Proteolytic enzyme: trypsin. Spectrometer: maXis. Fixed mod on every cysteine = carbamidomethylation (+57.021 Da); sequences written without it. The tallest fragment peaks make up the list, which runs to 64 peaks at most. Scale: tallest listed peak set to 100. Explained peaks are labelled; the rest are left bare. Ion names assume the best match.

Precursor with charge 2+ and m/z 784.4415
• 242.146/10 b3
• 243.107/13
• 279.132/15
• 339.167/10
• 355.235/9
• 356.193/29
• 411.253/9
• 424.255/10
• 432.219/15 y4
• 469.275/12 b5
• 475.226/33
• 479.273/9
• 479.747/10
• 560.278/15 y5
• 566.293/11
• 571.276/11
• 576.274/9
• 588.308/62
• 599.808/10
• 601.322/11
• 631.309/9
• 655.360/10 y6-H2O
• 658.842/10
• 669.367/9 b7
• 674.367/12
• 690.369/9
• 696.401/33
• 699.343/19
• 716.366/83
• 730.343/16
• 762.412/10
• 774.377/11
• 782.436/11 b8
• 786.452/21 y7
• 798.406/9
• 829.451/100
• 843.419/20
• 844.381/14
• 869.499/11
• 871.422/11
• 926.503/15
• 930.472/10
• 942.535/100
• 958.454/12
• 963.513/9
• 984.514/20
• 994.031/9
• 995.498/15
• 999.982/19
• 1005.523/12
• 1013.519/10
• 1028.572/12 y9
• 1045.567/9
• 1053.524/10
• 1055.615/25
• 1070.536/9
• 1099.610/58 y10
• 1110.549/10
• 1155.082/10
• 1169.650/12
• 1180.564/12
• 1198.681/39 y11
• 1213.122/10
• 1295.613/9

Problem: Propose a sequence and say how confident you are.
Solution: GAIQVAELLLQEGAR
Probability: 99%